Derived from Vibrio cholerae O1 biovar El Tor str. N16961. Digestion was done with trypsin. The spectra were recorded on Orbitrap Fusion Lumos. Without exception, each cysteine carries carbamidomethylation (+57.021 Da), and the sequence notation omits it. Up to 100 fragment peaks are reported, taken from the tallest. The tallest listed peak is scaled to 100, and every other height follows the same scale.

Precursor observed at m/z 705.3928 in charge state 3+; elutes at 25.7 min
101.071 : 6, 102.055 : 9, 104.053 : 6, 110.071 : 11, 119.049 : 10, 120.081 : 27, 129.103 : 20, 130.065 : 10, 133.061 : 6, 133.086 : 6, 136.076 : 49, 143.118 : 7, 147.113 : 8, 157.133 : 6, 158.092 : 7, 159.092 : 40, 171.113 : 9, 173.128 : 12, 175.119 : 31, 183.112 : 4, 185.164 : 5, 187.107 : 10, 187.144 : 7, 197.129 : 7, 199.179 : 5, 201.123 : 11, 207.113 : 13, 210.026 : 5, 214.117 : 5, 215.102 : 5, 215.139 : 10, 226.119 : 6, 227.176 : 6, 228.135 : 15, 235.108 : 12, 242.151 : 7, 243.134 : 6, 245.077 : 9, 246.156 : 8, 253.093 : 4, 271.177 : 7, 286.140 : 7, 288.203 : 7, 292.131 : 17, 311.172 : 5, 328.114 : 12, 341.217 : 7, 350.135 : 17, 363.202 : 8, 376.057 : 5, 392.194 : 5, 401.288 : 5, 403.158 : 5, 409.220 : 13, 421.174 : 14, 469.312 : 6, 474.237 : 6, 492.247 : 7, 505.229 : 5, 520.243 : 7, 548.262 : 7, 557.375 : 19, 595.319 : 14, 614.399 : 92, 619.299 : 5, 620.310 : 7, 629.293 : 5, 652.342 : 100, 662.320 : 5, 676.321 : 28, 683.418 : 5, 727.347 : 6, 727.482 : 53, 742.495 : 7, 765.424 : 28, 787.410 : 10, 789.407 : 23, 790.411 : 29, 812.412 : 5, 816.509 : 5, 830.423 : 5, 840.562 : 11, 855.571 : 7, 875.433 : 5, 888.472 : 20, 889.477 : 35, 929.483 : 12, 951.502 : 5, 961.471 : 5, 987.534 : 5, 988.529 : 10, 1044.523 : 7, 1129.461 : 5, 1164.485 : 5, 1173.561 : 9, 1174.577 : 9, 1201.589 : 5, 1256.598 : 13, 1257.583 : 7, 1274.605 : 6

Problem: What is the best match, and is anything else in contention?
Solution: KVQLNCSVDETLLGGVIIR
Assignment confidence: 99%

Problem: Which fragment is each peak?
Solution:
101.071  Q immonium
102.055  E immonium
158.092  y1-NH3
175.119  y1
214.117  int GGV
228.135  int LGG
271.177  y2-NH3
288.203  y2
341.217  int VQL
401.288  y3
469.312  b4
557.375  y5
614.399  y6
629.293  b11-NH3^2+
727.482  y7
812.412  b7-H2O
830.423  b7
840.562  y8
929.483  b8
1044.523  b9
1173.561  b10
1256.598  b11-H2O
1257.583  b11-NH3
1274.605  b11
Further peaks fit a co-eluting peptide: AGYVSIDNNDDWLGSVYAR (3+, m/z 705.66): y2 246.156, b3 292.131, y3 409.220, y5 595.319, y6 652.342, y7 765.424, y8 951.502, b11 1164.485